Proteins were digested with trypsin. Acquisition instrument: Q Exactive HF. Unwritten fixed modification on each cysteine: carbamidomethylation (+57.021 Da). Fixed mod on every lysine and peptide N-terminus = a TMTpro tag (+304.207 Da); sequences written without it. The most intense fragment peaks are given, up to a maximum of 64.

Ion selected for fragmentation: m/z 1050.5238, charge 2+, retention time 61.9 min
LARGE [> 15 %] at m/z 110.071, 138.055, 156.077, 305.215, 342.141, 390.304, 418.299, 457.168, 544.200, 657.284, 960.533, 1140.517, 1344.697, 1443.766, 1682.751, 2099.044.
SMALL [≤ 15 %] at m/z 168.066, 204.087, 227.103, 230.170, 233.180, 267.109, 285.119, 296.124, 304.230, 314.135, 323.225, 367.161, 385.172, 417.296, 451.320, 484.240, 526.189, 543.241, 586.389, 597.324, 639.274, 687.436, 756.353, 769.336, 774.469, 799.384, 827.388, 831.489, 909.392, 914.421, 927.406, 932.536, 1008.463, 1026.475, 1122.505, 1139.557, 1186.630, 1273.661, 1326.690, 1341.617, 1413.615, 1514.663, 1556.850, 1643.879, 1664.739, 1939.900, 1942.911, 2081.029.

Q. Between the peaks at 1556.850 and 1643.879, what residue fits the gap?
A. Subtraction gives 87.029, which matches the residue mass of serine (S) (87.032).

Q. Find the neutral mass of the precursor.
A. 2099.033 Da, from (m/z − 1.00728) × 2.

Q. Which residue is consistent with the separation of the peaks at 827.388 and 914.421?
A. The interval measures 87.033 and matches serine (S), residue mass 87.032.

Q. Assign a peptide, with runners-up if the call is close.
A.
* LPATSGEPESAVISN(+0.98)GEH (0.99)

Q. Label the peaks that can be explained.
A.
- 110.071: Imm-H
- 156.077: y1
- 227.103: int. EP
- 267.109: y2-H2O
- 285.119: y2
- 296.124: int. PES-H2O
- 305.215: cleaved tag
- 314.135: int. PES
- 342.141: y3
- 385.172: int. PESA
- 390.304: a1
- 418.299: b1
- 457.168: y4
- 484.240: int. PESAV
- 526.189: y5-H2O
- 543.241: int. PATSGE
- 544.200: y5
- 586.389: b3
- 597.324: int. PESAVI
- 639.274: y6-H2O
- 657.284: y6
- 687.436: b4
- 756.353: y7
- 774.469: b5
- 827.388: y8
- 831.489: b6
- 914.421: y9
- 932.536: a7
- 960.533: b7
- 1122.505: y11-H2O
- 1140.517: y11
- 1186.630: b9
- 1273.661: b10
- 1326.690: b11-H2O
- 1344.697: b11
- 1413.615: y14
- 1443.766: b12
- 1514.663: y15
- 1556.850: b13
- 1643.879: b14
- 1664.739: y17-H2O
- 1682.751: y17

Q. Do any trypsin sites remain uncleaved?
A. No, none.

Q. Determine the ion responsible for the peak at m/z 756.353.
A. The peak at m/z 756.353 is assigned to y7, which represents the last 7 residues (VISNGEH), charge 1+.

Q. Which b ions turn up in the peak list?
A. b1, b3, b4, b5, b6, b7, b9, b10, b11, b12, b13 and b14.

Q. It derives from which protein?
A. Hydroxymethylglutaryl-CoA synthase, cytoplasmic (Hmgcs1, P17425), residues 503 to 520.